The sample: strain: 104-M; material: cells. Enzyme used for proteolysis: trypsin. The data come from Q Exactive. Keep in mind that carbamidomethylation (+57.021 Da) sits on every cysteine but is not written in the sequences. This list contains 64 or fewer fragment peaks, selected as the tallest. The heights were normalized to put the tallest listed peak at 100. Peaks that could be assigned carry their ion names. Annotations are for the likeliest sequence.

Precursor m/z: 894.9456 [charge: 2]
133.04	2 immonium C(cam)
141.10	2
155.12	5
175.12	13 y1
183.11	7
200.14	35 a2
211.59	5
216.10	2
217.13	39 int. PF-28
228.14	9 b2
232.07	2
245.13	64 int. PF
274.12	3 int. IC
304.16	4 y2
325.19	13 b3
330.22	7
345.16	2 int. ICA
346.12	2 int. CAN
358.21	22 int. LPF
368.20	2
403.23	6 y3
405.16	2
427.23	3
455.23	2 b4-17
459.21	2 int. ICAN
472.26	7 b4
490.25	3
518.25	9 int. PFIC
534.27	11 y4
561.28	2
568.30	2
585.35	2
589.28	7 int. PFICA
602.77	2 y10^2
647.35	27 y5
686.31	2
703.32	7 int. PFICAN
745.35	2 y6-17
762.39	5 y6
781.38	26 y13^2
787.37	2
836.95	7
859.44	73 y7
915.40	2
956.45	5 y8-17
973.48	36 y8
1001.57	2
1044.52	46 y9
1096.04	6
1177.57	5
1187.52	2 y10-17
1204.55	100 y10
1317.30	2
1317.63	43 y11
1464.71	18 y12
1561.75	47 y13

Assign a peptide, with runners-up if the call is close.
NLPFICANPDIMVER (confidence 99%)